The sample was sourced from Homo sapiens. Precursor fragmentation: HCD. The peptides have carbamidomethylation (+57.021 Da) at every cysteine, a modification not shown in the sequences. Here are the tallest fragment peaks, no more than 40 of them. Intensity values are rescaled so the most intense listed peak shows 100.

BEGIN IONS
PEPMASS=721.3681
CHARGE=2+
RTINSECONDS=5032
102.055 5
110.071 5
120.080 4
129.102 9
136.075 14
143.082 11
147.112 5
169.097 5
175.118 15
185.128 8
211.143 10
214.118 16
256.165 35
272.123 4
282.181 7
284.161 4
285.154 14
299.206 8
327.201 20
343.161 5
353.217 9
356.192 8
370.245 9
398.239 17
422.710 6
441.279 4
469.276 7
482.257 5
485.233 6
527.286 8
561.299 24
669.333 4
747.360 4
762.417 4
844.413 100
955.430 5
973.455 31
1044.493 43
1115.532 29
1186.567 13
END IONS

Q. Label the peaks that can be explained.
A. 175.12 y1, 561.30 y5, 747.36 y7, 844.41 y8, 422.71 y8²⁺, 973.46 y9, 1044.49 y10, 1115.53 y11, 1186.57 y12, 143.08 b2, 256.17 b3, 327.20 b4, 398.24 b5, 469.28 b6, 299.21 a4, 370.25 a5, 441.28 a6, 169.10 internal PA, 185.13 internal AL, 214.12 internal AAA, 272.12 internal AAE, 343.16 internal AAAE, 102.06 immonium E

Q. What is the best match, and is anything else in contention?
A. AALAAAEPADSGLER (prob. 0.99)

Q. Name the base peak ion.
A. The identity of the m/z 844.413 peak is y8: the last 8 residues (PADSGLER), charge 1+.